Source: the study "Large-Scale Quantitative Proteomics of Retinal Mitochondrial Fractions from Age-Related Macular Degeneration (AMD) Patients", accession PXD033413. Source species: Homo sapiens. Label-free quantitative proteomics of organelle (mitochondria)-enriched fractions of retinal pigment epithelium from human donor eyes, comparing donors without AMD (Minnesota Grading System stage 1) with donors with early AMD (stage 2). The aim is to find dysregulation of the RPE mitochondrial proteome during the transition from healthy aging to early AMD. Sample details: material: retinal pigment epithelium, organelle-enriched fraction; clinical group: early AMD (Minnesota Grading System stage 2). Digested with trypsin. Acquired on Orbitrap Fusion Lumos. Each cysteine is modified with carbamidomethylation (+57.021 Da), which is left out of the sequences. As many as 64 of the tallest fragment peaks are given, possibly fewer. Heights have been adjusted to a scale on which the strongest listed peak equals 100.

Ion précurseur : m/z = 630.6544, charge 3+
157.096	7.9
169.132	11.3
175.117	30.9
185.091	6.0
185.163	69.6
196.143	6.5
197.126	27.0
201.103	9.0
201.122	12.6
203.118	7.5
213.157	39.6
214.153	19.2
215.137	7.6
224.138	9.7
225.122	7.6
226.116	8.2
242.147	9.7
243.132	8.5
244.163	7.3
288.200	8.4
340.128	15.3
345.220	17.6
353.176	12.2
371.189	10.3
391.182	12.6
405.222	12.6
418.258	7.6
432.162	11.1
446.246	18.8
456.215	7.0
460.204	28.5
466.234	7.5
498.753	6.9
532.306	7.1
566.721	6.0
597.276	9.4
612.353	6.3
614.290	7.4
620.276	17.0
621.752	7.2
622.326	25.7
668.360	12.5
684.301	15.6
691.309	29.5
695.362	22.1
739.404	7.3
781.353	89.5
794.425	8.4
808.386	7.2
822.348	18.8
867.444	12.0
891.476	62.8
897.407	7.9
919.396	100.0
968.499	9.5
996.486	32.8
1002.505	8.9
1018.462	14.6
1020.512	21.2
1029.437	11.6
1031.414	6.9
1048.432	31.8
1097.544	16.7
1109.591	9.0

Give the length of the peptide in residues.
Its length is 16 residues.

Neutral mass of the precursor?
Taking the proton mass 1.00728 off the m/z and then multiplying by 3 gives 1888.941 Da.

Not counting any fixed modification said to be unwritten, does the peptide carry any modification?
Yes, it has deamidation on N6.

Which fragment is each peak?
ion	m/z
y1	175.117
a2	185.163
b2	213.157
internal-QEL-H2O	353.176
internal-QEL	371.189
y6++	391.182
internal-SRPN(+0.98)	456.215
y3	466.234
b9++	498.753
y4	597.276
b6	668.360
y5	684.301
b7	739.404
y6	781.353
b8	867.444
a9	968.499
b9	996.486
b10	1109.591

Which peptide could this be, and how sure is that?
VLSRPN(+0.98)AQELPSMYQR
ID confidence: strong, 95%
Runners-up: -

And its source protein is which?
Prohibitin-2 (PHB2, Q99623), residues 108 to 123.

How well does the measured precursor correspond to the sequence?
Computed m/z 630.6561, giving -2.7 ppm error.

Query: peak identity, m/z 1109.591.
m/z 1109.591 represents b10, namely the first 10 residues (VLSRPNAQEL), charge 1+.

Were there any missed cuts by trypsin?
None present.